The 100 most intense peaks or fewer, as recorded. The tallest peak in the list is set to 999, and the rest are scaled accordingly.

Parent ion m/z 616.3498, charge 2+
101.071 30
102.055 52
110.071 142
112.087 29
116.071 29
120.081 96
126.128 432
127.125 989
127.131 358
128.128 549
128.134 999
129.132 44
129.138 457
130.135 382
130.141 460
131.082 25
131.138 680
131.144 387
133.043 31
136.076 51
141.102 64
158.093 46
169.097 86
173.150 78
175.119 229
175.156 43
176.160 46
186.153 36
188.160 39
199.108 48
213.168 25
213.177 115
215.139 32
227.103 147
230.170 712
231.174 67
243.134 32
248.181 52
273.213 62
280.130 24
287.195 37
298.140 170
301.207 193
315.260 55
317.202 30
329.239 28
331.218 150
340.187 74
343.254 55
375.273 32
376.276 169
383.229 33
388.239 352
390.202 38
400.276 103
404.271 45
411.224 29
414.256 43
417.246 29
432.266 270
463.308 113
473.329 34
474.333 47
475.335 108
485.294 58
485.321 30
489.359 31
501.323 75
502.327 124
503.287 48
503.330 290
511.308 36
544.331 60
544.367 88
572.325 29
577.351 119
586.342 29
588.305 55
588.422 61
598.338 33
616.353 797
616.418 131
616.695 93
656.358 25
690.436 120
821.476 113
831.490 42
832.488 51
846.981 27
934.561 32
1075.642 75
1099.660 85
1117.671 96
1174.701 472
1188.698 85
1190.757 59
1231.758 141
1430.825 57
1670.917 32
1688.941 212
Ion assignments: 102.06 = Imm-E; 126.13 = tag reporter; 127.13 = tag reporter; 127.13 = tag reporter; 128.13 = tag reporter; 128.13 = tag reporter; 129.13 = tag reporter; 129.14 = tag reporter; 130.14 = tag reporter; 130.14 = tag reporter; 131.14 = tag reporter; 131.14 = tag reporter; 141.10 = a2; 169.10 = b2; 230.17 = intact tag; 231.17 = intact tag iso1; 280.13 = b3-H2O; 298.14 = b3; 376.28 = y1; 383.23 = a4; 411.22 = b4; 463.31 = y2; 577.35 = y3; 616.35 = p^2+; 690.44 = y4; 821.48 = y5; 934.56 = y6
Best match: APEIMLNSK[TMT6plex] [0.90]
Matched intensity: 59%
Neutral mass: 1230.685 Da

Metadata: Sampled organism(s): Homo sapiens. Recorded for this sample: material: esophageal biopsy; multiplexed: Barrett's esophagus, paired adjacent normal and non-Barrett's control biopsies. The digesting enzyme was trypsin. Data were collected on Q Exactive HF-X. Fragment m/z values are singly charged equivalents where a charge could be assigned, and as recorded otherwise.